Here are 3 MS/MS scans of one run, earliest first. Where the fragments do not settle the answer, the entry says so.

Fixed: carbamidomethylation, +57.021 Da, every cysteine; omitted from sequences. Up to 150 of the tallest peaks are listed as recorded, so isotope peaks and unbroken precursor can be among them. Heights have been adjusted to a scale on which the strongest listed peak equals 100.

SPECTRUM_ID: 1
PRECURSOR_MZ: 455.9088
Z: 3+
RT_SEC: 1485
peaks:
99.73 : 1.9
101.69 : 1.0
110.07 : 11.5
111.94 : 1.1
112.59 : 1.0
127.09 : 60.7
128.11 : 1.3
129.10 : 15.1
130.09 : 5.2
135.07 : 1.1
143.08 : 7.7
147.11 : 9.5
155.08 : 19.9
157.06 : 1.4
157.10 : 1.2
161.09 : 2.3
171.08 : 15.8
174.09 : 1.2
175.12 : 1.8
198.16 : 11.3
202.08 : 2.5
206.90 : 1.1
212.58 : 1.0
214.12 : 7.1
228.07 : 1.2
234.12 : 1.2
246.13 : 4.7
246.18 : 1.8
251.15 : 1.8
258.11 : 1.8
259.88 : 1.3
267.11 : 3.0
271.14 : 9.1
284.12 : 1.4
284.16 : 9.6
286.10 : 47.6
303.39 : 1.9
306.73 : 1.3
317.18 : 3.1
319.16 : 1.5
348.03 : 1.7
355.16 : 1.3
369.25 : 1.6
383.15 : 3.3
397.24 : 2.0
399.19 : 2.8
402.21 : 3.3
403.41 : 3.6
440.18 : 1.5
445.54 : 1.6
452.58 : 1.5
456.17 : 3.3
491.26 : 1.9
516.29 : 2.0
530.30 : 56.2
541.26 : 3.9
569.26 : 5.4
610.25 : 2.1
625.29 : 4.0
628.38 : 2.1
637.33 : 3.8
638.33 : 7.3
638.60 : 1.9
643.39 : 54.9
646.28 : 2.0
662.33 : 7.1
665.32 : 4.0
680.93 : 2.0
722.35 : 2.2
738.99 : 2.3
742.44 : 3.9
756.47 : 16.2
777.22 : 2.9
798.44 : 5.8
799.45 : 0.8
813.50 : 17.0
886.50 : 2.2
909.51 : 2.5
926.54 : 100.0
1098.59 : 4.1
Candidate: GPP[+15.9949]GDP[+15.9949]GLIGRP[+15.9949]GK, probability 0.70
Precursor neutral mass: 1364.705 Da
Peak assignments: 127.09 a2+, 129.10 y1-H2O+, 130.09 y1-NH3+, 143.08 int(P[+15.9949]G-CO), 147.11 y1+, 155.08 b2+, 171.08 int(P[+15.9949]G), 284.16 int(P[+15.9949]GL), 286.10 int(P[+15.9949]GD), 317.18 y3+, 383.15 int(PP[+15.9949]GD), 397.24 int(P[+15.9949]GLI), 399.19 int(DP[+15.9949]GL), 440.18 b5+, 456.17 int(P[+15.9949]GDP[+15.9949]G), 530.30 y5+, 569.26 int(P[+15.9949]GDP[+15.9949]GL), 610.25 b7+, 643.39 y6+, 756.47 y7+, 813.50 y8+, 909.51 y9-NH3+, 926.54 y9+, 1098.59 y11+

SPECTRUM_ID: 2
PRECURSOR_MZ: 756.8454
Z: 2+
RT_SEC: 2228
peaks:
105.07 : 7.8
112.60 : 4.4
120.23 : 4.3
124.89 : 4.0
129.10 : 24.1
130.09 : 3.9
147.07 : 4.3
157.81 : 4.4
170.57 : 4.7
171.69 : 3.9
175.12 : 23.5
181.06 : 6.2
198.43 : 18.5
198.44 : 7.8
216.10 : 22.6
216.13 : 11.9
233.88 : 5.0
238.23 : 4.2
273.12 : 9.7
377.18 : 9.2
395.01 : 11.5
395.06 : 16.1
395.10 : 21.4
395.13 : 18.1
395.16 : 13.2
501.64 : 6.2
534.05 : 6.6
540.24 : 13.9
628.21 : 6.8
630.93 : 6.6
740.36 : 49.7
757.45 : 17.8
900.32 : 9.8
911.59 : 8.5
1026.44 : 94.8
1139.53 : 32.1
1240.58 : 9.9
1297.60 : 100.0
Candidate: SQGTLGNN[+0.9840]SIYSDR, probability 0.85; else SQGTLGN[+0.9840]NSIYSDR, probability 0.10
The doubt is over which residue is modified.
Calculated mass: 1511.6852 Da
Precursor mass error: -5.9 ppm
Organism: Schistosoma mansoni
Precursor neutral mass: 1511.676 Da
Peak assignments for the leading candidate: 175.12 y1+, 216.10 b2+, 273.12 b3+, 377.18 y3+, 540.24 y4+, 740.36 y6+, 1026.44 y9+, 1139.53 y10+, 1240.58 y11+, 1297.60 y12+

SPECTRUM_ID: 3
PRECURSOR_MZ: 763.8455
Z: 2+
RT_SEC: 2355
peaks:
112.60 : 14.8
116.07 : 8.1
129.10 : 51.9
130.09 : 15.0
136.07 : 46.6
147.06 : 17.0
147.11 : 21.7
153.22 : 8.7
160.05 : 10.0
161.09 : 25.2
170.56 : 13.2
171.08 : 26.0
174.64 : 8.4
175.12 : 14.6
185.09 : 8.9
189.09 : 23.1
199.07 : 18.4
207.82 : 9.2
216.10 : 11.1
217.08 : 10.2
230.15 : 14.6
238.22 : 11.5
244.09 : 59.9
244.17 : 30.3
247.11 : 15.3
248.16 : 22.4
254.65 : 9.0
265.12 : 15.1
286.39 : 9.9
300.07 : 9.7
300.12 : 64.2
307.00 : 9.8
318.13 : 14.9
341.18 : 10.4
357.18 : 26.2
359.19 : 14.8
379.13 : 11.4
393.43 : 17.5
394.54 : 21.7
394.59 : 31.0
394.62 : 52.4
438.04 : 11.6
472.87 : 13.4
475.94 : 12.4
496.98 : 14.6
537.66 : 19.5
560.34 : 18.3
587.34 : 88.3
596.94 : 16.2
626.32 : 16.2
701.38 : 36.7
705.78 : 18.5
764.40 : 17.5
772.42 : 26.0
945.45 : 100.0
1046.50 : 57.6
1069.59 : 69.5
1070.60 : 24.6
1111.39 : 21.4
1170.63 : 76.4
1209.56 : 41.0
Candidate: TSEYTN[+0.9840]ENPLETK, probability 0.90
Calculated mass: 1525.6784 Da
Precursor mass error: -1.3 ppm
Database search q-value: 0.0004
Precursor neutral mass: 1525.676 Da
Peak assignments: 129.10 y1-H2O+, 130.09 y1-NH3+, 136.07 Y immonium, 147.11 y1+, 161.09 a2+, 171.08 b2-H2O+, 189.09 b2+, 199.07 int(SE-H2O), 216.10 int(EN-CO), 217.08 int(SE), 230.15 y2-H2O+, 244.09 int(EN), 247.11 int(YT-H2O), 248.16 y2+, 265.12 int(YT), 300.12 b3-H2O+, 318.13 b3+, 359.19 y3-H2O+, 587.34 y5+, 701.38 y6+, 945.45 y8+, 1046.50 y9+, 1209.56 y10+

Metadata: Source organism: Schistosoma mansoni. The sample: material: esophageal fragment of adult worm; time: adult, 45 days after mouse infection. Cleaved with trypsin. Source instrument: Q Exactive HF.